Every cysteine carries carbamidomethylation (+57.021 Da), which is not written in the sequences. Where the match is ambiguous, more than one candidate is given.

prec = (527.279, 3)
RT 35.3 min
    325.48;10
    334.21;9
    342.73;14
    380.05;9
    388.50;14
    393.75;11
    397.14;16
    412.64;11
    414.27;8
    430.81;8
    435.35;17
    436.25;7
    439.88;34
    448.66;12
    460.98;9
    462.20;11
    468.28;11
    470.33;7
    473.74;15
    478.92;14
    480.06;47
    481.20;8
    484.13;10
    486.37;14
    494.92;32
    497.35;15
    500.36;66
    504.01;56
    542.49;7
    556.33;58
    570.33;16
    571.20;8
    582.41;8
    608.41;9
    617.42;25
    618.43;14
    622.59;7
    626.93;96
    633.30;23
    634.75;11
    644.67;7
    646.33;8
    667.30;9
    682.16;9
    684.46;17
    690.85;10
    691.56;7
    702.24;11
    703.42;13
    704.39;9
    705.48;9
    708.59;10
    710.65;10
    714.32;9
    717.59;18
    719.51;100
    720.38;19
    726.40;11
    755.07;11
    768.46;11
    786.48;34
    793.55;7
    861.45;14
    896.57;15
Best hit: AAGKLDQPDRFSFK [99%]
Modified residues: none
Calculated mass: 1578.8154 Da
Matched intensity: 43%
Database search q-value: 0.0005
Protein's organism: Homo sapiens
Precursor neutral mass: 1578.815 Da
Peak annotations:
570.33: y9++
626.93: y10++
690.85: y11++
719.51: y12++
480.06: y12+++
755.07: y13++
556.33: b6
717.59: b13++
342.73: b7++ or y5++
439.88: b9-H2O++ or y7-H2O++
504.01: y13+++ or y8-H2O++
684.46: y5 or b7
896.57: y7 or b9

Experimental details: The specimen is from Homo sapiens. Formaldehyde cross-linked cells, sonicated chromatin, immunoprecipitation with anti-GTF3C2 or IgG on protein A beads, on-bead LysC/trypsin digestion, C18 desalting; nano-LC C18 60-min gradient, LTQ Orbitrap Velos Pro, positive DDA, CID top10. Experimental condition: extract: chromatin immunoprecipitation, on-bead tryptic digest. The protease used was trypsin. For these measurements the instrument was LTQ Orbitrap Velos and fragmentation was done by CID. Fragments were measured at unit resolution, so match them within 0.5 m/z.